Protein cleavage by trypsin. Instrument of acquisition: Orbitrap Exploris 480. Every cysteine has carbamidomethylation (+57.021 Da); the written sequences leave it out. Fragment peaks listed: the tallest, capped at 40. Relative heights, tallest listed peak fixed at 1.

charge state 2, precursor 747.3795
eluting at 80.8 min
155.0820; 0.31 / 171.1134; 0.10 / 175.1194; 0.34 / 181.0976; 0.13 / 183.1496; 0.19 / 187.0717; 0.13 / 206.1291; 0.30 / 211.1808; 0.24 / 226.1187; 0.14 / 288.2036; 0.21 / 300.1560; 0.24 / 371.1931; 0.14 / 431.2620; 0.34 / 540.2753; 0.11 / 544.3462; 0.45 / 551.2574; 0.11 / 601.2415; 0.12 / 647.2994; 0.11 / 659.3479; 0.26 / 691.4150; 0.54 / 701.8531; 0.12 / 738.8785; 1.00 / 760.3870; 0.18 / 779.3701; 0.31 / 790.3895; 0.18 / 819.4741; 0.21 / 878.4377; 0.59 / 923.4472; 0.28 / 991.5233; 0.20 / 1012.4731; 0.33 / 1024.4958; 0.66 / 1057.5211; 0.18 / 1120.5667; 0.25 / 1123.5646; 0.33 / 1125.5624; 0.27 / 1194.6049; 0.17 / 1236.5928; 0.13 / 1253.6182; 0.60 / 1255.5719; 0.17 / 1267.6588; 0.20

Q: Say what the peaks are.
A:
y1+ 175.1194
y2+ 288.2036
y5+ 647.2994
y6+ 760.3870
y7+ 923.4472
y8+ 1024.4958
y9+ 1123.5646
y10+ 1194.6049
b2+ 187.0717
b3+ 300.1560
b4+ 371.1931

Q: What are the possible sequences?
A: GELAVTYLDEDLR, probability 99%